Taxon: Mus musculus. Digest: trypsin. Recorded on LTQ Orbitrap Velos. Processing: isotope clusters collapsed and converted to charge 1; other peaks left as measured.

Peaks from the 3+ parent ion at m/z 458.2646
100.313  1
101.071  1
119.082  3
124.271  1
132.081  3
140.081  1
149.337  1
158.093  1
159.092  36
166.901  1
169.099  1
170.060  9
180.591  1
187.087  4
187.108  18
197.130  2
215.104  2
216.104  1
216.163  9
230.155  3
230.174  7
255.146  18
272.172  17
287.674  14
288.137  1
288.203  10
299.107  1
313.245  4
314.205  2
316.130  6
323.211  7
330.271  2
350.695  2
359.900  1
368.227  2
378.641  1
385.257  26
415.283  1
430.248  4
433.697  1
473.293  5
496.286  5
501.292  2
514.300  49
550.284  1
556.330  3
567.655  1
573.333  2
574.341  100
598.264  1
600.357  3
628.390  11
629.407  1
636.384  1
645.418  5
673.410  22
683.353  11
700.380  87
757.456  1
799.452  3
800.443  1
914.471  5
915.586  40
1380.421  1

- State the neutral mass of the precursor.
  The calculation (m/z − 1.00728) × 3 returns 1371.772 Da.

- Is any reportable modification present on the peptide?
  Yes: a TMT 6/10/11-plex tag on K2.

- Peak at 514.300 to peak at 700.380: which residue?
  It works out to 186.080, which fits tryptophan (W) (residue mass 186.079).

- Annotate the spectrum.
  b3 = 574.341; y5 = 700.380; y4 = 514.300; Imm-W = 159.092; y3 = 385.257; b4 = 673.410; internal-DV-CO = 187.108; y2-NH3 = 255.146; y2 = 272.172; b3^2 = 287.674; y5-NH3 = 683.353; internal-WE = 316.130; a4 = 645.418; internal-K[+229.1629]D = 473.293; y4-H2O = 496.286; y7 = 914.471; b5^2 = 430.248; b3-H2O = 556.330; y6 = 799.452; y5^2 = 350.695; y3-NH3 = 368.227; internal-DV = 215.104; internal-WE-CO = 288.137; y1-NH3 = 158.093

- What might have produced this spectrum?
  TK[+229.1629]DVWEIPR (very strong)

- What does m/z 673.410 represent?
  The signal at m/z 673.410 corresponds to b4, namely the first 4 residues (TKDV), charge 1+.

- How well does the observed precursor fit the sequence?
  The m/z calculates to 458.2644, so the error is +0.5 ppm.